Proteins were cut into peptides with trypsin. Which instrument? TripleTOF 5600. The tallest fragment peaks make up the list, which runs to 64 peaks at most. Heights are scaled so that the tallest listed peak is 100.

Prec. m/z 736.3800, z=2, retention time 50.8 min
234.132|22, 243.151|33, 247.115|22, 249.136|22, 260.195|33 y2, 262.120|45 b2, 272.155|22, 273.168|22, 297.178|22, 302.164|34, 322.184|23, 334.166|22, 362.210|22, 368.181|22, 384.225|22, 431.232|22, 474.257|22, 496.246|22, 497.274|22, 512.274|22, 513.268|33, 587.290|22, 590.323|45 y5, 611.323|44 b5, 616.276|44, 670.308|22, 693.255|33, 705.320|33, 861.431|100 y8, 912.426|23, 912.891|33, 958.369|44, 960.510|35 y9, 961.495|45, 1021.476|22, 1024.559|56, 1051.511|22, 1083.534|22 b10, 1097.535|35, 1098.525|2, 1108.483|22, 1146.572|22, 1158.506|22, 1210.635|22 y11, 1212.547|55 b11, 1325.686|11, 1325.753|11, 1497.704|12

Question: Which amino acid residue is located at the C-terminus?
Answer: That is lysine (K).

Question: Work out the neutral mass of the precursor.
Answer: Using (m/z − 1.00728) × 2, the mass is 1470.745 Da.

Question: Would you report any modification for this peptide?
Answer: None.

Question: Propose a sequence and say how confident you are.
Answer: NFLHVGVDSNELK (99%)

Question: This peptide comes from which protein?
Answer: Complement C3 (c3, P98093), residues 439 to 451 (shared; other genes: 5).

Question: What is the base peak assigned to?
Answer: The peak at m/z 861.431 belongs to y8, i.e. the last 8 residues (GVDSNELK), charge 1+.

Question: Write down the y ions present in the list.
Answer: y2, y5, y8, y9 and y11.

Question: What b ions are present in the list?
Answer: b2, b5, b10 and b11.